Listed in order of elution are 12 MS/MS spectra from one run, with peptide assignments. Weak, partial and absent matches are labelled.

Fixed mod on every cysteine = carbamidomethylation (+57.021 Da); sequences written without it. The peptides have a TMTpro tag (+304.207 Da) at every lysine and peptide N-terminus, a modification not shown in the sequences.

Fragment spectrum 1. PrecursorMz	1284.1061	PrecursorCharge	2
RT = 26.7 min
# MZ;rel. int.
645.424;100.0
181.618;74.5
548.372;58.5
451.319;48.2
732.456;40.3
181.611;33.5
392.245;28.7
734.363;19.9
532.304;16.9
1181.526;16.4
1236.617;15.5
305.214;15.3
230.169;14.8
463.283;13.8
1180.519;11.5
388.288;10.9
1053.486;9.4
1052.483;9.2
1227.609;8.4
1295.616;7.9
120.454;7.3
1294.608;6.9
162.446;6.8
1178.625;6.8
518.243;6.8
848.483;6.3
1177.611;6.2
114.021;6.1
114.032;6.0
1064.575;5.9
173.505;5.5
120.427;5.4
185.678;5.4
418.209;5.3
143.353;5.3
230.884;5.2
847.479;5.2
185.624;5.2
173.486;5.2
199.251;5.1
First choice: SAS(+79.97)SDTSEELNSQDSPPK
Probability: 75%
Runners-up: SASS(+79.97)DTSEELNSQDSPPK, probability 15%
Positional isomers that this scan does not fully resolve.
Ion assignments for the leading candidate: y1 +K (451.319) | y2 +P (548.372) | y3 +P (645.424) | y4 +S (732.456) | y5 +D (847.479) | b1 +S (392.245) | b2 +A (463.283) | b3-98 (532.304) | b5-98 (734.363) | b9-98 (1180.519) | tag ion (305.214) | b9-98 13C (1181.526)

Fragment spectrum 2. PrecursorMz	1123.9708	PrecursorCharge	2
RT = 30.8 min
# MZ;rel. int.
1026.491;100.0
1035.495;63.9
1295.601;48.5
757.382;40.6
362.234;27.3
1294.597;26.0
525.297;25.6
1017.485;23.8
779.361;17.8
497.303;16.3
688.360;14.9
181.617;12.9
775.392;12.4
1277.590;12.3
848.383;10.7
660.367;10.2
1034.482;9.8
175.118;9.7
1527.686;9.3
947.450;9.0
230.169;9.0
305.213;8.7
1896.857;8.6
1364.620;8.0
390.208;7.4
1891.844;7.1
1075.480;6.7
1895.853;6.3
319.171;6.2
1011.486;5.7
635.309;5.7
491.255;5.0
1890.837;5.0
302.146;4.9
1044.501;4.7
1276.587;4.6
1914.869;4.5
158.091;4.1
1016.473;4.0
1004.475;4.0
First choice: GYYS(+79.97)PYSVS(+79.97)GSGSTAGSR
Probability: 95%
Ion assignments: y1 +R (175.118) | y3 +GS (319.171) | y4 +A (390.208) | y5 +T (491.255) | y7 +GS (635.309) | y9 +GS (779.361) | b1 +G (362.234) | b2 +Y (525.297) | b3 +Y (688.360) | y1-17 (158.091) | y3-17 (302.146) | y10-98 (848.383) | y11-98 (947.450) | y12-98 (1034.482) | y14-98 (1294.597) | b4-98 (757.382) | a2 (497.303) | a3 (660.367) | tag ion (305.213)

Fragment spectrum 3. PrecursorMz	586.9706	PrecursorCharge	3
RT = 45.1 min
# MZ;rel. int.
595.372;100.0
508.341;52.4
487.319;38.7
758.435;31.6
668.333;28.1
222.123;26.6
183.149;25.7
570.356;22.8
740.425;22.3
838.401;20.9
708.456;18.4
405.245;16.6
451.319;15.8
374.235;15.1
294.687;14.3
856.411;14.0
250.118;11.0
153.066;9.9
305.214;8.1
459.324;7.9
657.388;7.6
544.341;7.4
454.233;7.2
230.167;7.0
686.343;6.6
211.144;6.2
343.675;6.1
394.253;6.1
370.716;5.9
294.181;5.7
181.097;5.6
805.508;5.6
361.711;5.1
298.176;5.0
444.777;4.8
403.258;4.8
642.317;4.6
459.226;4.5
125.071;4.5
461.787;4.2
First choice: S(+79.97)ITST(+79.97)PLSGK
Probability: 85%
Runners-up: S(+79.97)ITS(+79.97)TPLSGK, probability 15%
Positional isomers that this scan does not fully resolve.
Ion assignments for the leading candidate: y1 +K (451.319) | y2 +G (508.341) | y3 +S (595.372) | y4 +L (708.456) | y5 +P (805.508) | y5^2 (403.258) | b3 +S(+79.97)IT (686.343) | y5-18^2 (394.253) | y6-98^2 (444.777) | b2-98 (487.319) | b3-18 (668.333) | b5-98 (856.411) | int PL-28 (183.149) | int PL (211.144) | int PLS (298.176) | tag ion (305.214)

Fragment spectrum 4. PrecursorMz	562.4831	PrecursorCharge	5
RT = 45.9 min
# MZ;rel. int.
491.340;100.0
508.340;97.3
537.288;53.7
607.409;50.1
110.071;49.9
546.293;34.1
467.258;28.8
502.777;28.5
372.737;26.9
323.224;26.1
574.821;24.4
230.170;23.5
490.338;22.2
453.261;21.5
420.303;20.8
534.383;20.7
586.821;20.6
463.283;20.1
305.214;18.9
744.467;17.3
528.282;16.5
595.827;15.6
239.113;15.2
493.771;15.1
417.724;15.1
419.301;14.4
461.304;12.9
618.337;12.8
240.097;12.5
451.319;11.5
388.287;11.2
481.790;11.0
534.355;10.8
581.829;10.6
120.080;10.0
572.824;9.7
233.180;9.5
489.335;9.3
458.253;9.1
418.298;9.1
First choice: HTFSGVAS(+79.97)VESSSGEAFHVGK
Probability: 45%
Runners-up: HTFSGVASVES(+79.97)SSGEAFHVGK, probability 25%; HTFSGVASVESS(+79.97)SGEAFHVGK, probability 20%
Positional isomers that this scan does not fully resolve.
Ion assignments for the leading candidate: y1 +K (451.319) | y2 +G (508.340) | y3 +V (607.409) | y4 +H (744.467) | y4^2 (372.737) | y6^2 +AF (481.790) | y8^2 +GE (574.821) | y9^2 +S (618.337) | b5^2 (417.724) | b6^2 +V (467.258) | b7^2 +A (502.777) | b6-18^2 (458.253) | b7-18^2 (493.771) | b8-98^2 (537.288) | b9-98^2 (586.821) | imm H (110.071) | imm F (120.080) | tag ion (305.214)

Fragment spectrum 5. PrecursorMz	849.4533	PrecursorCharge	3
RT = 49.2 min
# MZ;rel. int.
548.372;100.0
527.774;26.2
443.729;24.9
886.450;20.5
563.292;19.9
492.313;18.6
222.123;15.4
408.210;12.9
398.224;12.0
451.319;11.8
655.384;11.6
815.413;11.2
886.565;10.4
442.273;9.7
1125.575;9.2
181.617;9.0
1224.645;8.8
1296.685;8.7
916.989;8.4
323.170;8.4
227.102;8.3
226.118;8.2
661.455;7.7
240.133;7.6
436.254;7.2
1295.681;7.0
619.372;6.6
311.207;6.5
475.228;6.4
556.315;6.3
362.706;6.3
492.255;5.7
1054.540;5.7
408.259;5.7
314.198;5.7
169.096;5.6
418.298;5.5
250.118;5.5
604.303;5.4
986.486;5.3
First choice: HGGVCAPAAVATS(+79.97)PPGAIPK
Probability: 85%
Runners-up: HGGVCAPAAVAT(+79.97)SPPGAIPK, probability 10%
Positional isomers that this scan does not fully resolve.
Ion assignments for the leading candidate: y1 +K (451.319) | y2 +P (548.372) | y3 +I (661.455) | y6 +PGA (886.565) | y7^2 +P (492.313) | b1 +H (442.273) | b3 +GG (556.315) | b4 +V (655.384) | b5 +C (815.413) | b5^2 (408.210) | b6 +A (886.450) | b6^2 (443.729) | b7^2 +P (492.255) | b8 +A (1054.540) | b8^2 (527.774) | b9 +A (1125.575) | b9^2 (563.292) | b10 +V (1224.645) | b11 +A (1295.681) | int AP (169.096) | int PGA (226.118) | int APA (240.133) | int PPGA (323.170) | int PPGAI (436.254) | b11 13C (1296.685)

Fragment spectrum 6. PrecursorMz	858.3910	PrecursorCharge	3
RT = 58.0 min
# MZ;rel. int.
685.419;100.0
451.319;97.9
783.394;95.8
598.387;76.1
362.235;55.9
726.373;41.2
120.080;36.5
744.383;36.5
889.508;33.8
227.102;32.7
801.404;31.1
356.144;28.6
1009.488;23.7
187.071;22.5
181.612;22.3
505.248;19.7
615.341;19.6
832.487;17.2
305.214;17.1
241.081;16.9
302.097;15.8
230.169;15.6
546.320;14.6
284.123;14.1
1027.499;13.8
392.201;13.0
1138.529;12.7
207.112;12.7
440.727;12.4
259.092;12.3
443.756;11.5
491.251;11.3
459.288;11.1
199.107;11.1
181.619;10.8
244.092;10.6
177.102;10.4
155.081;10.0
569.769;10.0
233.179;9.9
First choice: GPSS(+79.97)EGPEEEDGEGFSFK
Probability: 95%
Ion assignments: y1 +K (451.319) | y2 +F (598.387) | y3 +S (685.419) | y4 +F (832.487) | y5 +G (889.508) | b1 +G (362.235) | b2 +P (459.288) | b3 +S (546.320) | b4-98 (615.341) | b5-98 (744.383) | b6-98 (801.404) | b8-98 (1027.499) | int GP (155.081) | int EG (187.071) | int PE-28 (199.107) | int PE (227.102) | int EE-18 (241.081) | int GEG (244.092) | int EE (259.092) | int EGP (284.123) | int EDG (302.097) | int PEE (356.144) | imm F (120.080) | tag ion (305.214)

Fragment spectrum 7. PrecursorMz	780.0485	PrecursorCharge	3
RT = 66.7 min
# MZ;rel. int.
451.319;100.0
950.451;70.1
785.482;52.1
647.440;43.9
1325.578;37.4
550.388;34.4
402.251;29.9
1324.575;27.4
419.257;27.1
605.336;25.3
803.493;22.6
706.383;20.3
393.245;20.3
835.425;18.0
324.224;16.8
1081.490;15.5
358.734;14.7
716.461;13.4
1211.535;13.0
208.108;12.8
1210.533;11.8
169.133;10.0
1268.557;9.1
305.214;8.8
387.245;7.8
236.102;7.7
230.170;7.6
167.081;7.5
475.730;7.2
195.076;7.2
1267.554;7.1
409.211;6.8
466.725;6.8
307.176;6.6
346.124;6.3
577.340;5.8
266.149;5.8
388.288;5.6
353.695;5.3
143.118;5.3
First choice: NWTEDMEGGISS(+79.97)PVK
Probability: 99%
Ion assignments: y1 +K (451.319) | y2 +V (550.388) | y3 +P (647.440) | y3^2 (324.224) | b1 +N (419.257) | b2 +W (605.336) | b3 +T (706.383) | b4 +E (835.425) | b5 +D (950.451) | b6 +M (1081.490) | b7 +E (1210.533) | b8 +G (1267.554) | b9 +G (1324.575) | y4-98 (716.461) | y4-98^2 (358.734) | y5-98 (803.493) | y5-98^2 (402.251) | a2 (577.340) | int TED (346.124) | tag ion (305.214) | b7 13C (1211.535) | b8 13C (1268.557) | b9 13C (1325.578)

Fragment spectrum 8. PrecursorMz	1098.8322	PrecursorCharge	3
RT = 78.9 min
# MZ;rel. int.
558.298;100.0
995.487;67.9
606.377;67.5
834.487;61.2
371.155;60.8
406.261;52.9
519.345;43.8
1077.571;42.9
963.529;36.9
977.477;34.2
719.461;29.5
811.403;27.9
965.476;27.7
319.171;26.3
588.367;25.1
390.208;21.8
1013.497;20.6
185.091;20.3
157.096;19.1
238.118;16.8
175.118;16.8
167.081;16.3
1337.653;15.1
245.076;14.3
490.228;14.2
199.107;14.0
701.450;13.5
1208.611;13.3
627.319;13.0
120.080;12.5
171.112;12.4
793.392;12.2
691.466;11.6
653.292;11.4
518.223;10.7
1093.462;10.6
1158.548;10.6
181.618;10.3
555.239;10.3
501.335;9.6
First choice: TISIDENMEPSPTGDFYPSPSS(+79.97)PAAGSR
Probability: 95%
Ion assignments: y1 +R (175.118) | y3 +GS (319.171) | y4 +A (390.208) | y6 +PA (558.298) | y11 (1093.462) | b1 +T (406.261) | b2 +I (519.345) | b3 +S (606.377) | b4 +I (719.461) | b5 +D (834.487) | b6 +E (963.529) | b7 +N (1077.571) | b8 +M (1208.611) | b9 +E (1337.653) | y7-98 (627.319) | y9-98 (811.403) | y11-98 (995.487) | y12-98 (1158.548) | b2-18 (501.335) | b3-18 (588.367) | b4-18 (701.450) | a4 (691.466) | int PS-28 (157.096) | int PS-18 (167.081) | int PT-28 (171.112) | int PS (185.091) | int PT (199.107) | int DE (245.076) | int PTGD (371.155) | int PTGDF (518.223) | int PSPTGD (555.239) | imm F (120.080)

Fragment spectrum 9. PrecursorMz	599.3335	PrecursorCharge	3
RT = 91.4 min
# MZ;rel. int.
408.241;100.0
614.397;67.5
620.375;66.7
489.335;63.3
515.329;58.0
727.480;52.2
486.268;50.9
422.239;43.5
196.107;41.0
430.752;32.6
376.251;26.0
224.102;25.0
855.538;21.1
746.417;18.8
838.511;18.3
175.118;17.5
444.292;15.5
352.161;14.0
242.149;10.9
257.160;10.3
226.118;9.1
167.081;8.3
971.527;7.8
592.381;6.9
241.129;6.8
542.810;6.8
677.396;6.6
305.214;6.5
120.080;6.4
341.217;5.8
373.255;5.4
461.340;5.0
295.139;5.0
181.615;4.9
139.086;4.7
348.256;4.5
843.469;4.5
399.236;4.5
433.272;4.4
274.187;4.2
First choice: ALMGS(+79.97)PQLVAAVVR
Probability: 99%
Ion assignments: y1 +R (175.118) | y2 +V (274.187) | y3 +V (373.255) | y4 +A (444.292) | y5 +A (515.329) | y6 +V (614.397) | y7 +L (727.480) | y8 +Q (855.538) | b1 +A (376.251) | b2 +L (489.335) | b3 +M (620.375) | b4 +G (677.396) | y2-17 (257.160) | y8-17 (838.511) | b5-98 (746.417) | b6-98 (843.469) | b7-98 (971.527) | a1 (348.256) | a2 (461.340) | a3 (592.381) | int PQ (226.118) | int QL (242.149) | int QLV (341.217) | tag ion (305.214)

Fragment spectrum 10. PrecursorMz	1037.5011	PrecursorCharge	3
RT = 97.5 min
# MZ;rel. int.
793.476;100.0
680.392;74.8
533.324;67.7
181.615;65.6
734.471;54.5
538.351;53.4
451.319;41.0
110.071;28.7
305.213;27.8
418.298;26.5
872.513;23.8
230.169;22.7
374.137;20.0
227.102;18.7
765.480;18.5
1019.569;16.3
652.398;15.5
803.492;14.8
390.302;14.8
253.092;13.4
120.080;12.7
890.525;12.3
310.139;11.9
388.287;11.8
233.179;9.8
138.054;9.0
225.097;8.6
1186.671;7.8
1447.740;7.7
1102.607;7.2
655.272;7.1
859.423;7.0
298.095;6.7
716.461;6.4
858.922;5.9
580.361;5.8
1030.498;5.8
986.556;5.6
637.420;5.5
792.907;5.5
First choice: LDFLPEM(+15.99)MVDHCSLNSS(+79.97)PVSK
Probability: 90%
Ion assignments: y1 +K (451.319) | y2 +S (538.351) | y3 +V (637.420) | y4 +P (734.471) | b1 +L (418.298) | b2 +D (533.324) | b3 +F (680.392) | b4 +L (793.476) | b5 +P (890.525) | b6 +E (1019.569) | y4-18 (716.461) | y5-98 (803.492) | b5-18 (872.513) | b7-64 (1102.607) | b10-64 (1447.740) | a1 (390.302) | a3 (652.398) | a4 (765.480) | int DH-28 (225.097) | int PE (227.102) | int DH (253.092) | int HC (298.095) | int PEM(+15.99) (374.137) | imm H (110.071) | imm F (120.080) | tag ion (305.213)

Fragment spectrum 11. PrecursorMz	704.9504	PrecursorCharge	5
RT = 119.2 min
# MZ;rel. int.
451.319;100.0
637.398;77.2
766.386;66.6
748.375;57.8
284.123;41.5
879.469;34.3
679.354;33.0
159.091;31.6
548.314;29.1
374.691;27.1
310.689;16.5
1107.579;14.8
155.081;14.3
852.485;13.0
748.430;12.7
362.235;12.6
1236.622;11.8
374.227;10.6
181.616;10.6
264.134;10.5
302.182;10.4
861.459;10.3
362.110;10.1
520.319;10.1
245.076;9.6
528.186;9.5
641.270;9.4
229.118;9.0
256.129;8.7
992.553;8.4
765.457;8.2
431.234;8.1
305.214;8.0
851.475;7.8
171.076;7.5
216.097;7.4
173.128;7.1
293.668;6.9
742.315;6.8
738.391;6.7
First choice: GWMSILDEPGEPPS(+79.97)PSLTTTSTSQWK
Probability: 40%
Runners-up: GWMSILDEPGEPPSPSLTTTS(+79.97)TSQWK, probability 15%; GWMSILDEPGEPPSPS(+79.97)LTTTSTSQWK, probability 10%; GWMSILDEPGEPPSPSLTTT(+79.97)STSQWK, probability 10%; anything else, probability 25%
Positional isomers that this scan does not fully resolve.
Ion assignments for the leading candidate: y1 +K (451.319) | y2 +W (637.398) | y3 +Q (765.457) | y4 +S (852.485) | b1 +G (362.235) | b2 +W (548.314) | b3 +M (679.354) | b4 +S (766.386) | b5 +I (879.469) | b6 +L (992.553) | b7 +D (1107.579) | b8 +E (1236.622) | y2-17^2 (310.689) | y3-17 (748.430) | b4-18 (748.375) | b5-18 (861.459) | a2 (520.319) | a4 (738.391) | a5 (851.475) | int PG (155.081) | int SQ (216.097) | int LD (229.118) | int DE (245.076) | int EPG (284.123) | int PPS(+79.97) (362.110) | imm W (159.091) | tag ion (305.214)

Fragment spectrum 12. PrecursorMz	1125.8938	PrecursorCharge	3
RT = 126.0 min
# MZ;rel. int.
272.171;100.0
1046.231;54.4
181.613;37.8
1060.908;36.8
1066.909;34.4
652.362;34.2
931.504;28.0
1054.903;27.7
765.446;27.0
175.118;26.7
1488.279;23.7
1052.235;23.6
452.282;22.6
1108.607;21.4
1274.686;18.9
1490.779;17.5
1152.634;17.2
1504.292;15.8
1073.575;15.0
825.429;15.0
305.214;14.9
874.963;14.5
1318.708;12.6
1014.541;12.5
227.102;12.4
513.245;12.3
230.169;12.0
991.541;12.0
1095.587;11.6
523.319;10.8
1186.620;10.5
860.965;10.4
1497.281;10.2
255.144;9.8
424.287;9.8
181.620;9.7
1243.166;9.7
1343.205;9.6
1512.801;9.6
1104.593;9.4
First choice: FAELPEFRPEEVLPS(+79.97)PTLQSLATS(+79.97)PR
Probability: 70%
Runners-up: FAELPEFRPEEVLPS(+79.97)PTLQS(+79.97)LATSPR, probability 10%; anything else, probability 20%
Positional isomers that this scan does not fully resolve.
Ion assignments for the leading candidate: y1 +R (175.118) | y2 +P (272.171) | b1 +F (452.282) | b2 +A (523.319) | b3 +E (652.362) | b4 +L (765.446) | b6 +PE (991.541) | b11^2 (825.429) | b12^2 +V (874.963) | b13^2 +L (931.504) | y2-17 (255.144) | y11-98 (1152.634) | b15-98^2 (1014.541) | a1 (424.287) | int PE (227.102) | tag ion (305.214)

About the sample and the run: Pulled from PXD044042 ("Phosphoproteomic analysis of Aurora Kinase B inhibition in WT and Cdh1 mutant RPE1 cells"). Organism of origin: Homo sapiens. Urea lysis, reduction/alkylation, LysC/trypsin digestion, TMT16 labelling, pooling, Fe-NTA phosphopeptide enrichment, StageTip desalting; hrMS2 on Orbitrap Eclipse (flow-through fractionated by basic reverse phase for RTS-SPS-MS3). Recorded for this sample: strain: RPE1; material: cells; tmt mix: wild type and Cdh1 mutant, barasertib and untreated. Proteins were digested with trypsin. The mass spectrometer used was Orbitrap Eclipse, with HCD as the fragmentation method.